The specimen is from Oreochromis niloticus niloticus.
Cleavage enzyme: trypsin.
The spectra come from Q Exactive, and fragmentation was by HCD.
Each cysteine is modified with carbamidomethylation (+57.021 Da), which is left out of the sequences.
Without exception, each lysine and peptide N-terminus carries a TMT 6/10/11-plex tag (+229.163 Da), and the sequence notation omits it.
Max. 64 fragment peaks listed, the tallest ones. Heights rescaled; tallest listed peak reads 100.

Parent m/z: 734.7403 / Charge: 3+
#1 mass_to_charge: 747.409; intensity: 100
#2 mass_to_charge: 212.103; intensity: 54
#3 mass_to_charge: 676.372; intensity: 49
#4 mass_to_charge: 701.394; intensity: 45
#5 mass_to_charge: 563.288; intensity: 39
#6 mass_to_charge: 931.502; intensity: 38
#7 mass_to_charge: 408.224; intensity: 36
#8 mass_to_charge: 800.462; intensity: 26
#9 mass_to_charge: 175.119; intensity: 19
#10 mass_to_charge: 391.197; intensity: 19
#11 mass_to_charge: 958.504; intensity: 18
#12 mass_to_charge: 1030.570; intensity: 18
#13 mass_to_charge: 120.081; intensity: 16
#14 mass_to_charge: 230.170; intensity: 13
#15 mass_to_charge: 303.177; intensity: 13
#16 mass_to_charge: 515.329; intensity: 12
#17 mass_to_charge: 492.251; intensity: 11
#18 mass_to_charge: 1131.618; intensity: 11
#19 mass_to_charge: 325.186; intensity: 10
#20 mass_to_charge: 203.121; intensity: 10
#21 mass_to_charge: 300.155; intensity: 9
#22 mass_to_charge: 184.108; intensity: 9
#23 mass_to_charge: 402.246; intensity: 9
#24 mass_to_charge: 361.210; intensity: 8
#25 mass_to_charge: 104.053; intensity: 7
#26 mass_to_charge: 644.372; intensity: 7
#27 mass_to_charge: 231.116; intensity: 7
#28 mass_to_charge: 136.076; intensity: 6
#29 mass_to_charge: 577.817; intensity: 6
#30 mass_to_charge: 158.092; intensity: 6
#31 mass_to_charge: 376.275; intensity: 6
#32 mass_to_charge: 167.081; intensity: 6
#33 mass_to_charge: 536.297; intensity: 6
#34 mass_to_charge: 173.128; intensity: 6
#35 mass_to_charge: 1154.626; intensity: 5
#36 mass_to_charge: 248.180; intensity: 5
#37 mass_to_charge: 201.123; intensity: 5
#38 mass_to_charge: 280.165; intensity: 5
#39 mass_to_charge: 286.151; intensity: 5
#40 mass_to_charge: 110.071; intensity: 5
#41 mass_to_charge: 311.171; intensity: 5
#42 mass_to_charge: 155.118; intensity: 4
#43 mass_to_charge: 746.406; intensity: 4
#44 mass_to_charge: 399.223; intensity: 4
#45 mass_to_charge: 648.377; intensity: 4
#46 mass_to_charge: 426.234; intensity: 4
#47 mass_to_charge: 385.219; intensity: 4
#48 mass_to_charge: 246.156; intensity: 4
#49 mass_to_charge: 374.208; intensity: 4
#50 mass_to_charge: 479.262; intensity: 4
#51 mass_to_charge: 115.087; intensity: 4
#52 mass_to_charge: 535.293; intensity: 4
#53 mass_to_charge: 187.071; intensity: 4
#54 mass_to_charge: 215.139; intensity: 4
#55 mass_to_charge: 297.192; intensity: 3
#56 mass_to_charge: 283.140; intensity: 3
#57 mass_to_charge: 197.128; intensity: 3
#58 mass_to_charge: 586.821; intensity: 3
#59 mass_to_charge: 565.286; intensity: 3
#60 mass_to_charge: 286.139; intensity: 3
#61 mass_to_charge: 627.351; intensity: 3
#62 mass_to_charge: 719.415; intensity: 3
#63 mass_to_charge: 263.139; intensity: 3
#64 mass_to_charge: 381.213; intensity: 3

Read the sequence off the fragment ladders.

A neutral mass of 2201.199 Da follows from the precursor at m/z 734.7403 with charge 3+.

y series, C-terminal end first, starting from the mass of water plus a proton (19.018):
y1 175.119: +156.101 = R
y2 246.156: +71.037 = A
y3 303.177: +57.021 = G
y4 402.246: +99.069 = V
y5 515.329: +113.083 = L/I
y6 644.372: +129.043 = E
y7 701.394: +57.022 = G
y8 800.462: +99.068 = V
y9 931.502: +131.040 = M
y10 1030.570: +99.068 = V
y11 1131.618: +101.048 = T
From the final y ion to the full peptide (MH+): 1070.59 = residues left unassigned

Starting from a proton (1.007), the b series reads from the N-terminus:
b1 361.210: +360.203 = M with the terminal +229.16
b2 492.251: +131.041 = M
b3 563.288: +71.037 = A
b4 676.372: +113.084 = L/I
b5 747.409: +71.037 = A
b7 958.504: +211.095 = maybe N + P; order not shown

Joining the ladders at b 958.504 and y 1131.618: 113.09 = L/I

These singly charged ions give only part of the sequence: MMALA[211.095 Da]LTVMVGELVGAR. Leu and Ile weigh the same, so both are written L.

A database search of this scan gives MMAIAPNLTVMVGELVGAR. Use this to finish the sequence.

211.095: PN, 211.096 by calculation
The peptide's calculated mass is 2201.194 Da.

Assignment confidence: 99%
Annotation: 175.119: y1, 246.156: y2, 303.177: y3, 402.246: y4, 515.329: y5, 644.372: y6, 701.394: y7, 800.462: y8, 931.502: y9, 1030.570: y10, 1131.618: y11, 361.210: b1, 492.251: b2, 563.288: b3, 676.372: b4, 747.409: b5, 958.504: b7, 158.092: y1-NH3, 286.151: y3-NH3, 385.219: y4-NH3, 627.351: y6-NH3, 1154.626: b9-H2O, 535.293: a3, 648.377: a4, 719.415: a5, 173.128: internal TV-CO, 184.108: internal PN-CO, 187.071: internal GE, 197.128: internal LT-H2O, 201.123: internal TV, 203.121: internal VM-CO, 212.103: internal PN, 215.139: internal LT, 231.116: internal VM, 283.140: internal APN, 286.139: internal VGE, 300.155: internal GEL, 325.186: internal PNL, 399.223: internal VGEL, 426.234: internal PNLT, 104.053: M immonium, 230.170: tag ion